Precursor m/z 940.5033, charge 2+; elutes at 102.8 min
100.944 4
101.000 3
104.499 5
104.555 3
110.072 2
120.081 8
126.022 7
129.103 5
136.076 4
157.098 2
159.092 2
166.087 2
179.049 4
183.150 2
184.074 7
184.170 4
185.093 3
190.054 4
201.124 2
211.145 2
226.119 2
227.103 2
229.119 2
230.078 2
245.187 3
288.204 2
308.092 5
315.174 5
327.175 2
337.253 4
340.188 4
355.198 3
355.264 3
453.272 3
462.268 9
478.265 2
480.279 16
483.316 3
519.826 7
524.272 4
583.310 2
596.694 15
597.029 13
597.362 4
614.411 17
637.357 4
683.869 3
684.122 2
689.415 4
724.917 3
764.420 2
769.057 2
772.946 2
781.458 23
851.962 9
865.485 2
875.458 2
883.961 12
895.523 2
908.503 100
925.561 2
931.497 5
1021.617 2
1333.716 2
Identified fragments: y2 (288.204) | y5 (614.411) | y8 (925.561) | y9^2+ (519.826) | y12^2+ (689.415) | y14^2+ (781.458) | b1 (190.054) | y9-NH3 (1021.617) | y14-NH3^2+ (772.946) | precursor-CH4SO^2+ (908.503) | precursor-H2O^2+ (931.497)
Leading candidate: (ac)-M(ox)EPSPLELPVDAVRRI, 0.90
PTMs: acetylation on the N-terminus and oxidation on M1; Elemental formula: C82H138N22O26S; Monoisotopic mass: 1878.9873 Da; Precursor error: +2.5 ppm; Share of listed intensity explained: 43%; Cleavages seen: 7 of 15; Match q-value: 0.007; From protein: Kynureninase (Kynu, Q9CXF0); Species: Mus musculus

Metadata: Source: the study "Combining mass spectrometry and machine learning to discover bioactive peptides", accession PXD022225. In terms of species, the sample is from Mus musculus. Note that the peptides were measured with no protease digestion. MS/MS fragmentation: HCD.